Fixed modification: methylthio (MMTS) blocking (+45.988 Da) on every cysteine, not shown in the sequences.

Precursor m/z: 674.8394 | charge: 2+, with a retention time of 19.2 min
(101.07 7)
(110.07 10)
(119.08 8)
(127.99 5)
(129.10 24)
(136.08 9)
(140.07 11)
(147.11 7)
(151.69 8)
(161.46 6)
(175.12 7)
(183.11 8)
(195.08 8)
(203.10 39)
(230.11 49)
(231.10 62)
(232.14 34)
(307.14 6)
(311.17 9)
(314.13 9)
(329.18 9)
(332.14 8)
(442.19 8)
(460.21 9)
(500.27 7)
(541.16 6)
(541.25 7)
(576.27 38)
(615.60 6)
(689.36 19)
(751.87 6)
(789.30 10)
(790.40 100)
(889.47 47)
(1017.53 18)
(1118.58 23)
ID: TETQVTITQDGR
Confidence in the match: confident
Modified residues: none; Molecular formula: C54H93N17O23; Error: +0.9 ppm; Protein: Titin (LOC103518851, A0A3Q0JD23); Observed mass: 1347.664 Da
Fragment annotation: y1+ (175.12) | y2+ (232.14) | y5+ (576.27) | y6+ (689.36) | y7+ (790.40) | y8+ (889.47) | y9+ (1017.53) | y10+ (1118.58) | b2+ (231.10) | b3+ (332.14) | b4+ (460.21) | y9-H2O++ (500.27) | b3-H2O+ (314.13) | b4-H2O+ (442.19) | a2+ (203.10) | internal TQ (230.11) | internal TQV-H2O (311.17) | internal TQV (329.18) | immonium Q (101.07)

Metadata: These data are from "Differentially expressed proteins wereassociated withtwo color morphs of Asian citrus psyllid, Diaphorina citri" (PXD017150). Species: Diaphorina citri. The study compares protein profiles of blue and non-blue (gray and yellow) color morphs of the Asian citrus psyllid, which differ in flight capacity and in how efficiently they transmit the Huanglongbing-associated bacterium. It also asks how infection with that bacterium changes the abundance of immunity-related proteins in each morph. The peptides come from proteins digested with trypsin. Tandem mass spectra were obtained on Q Exactive.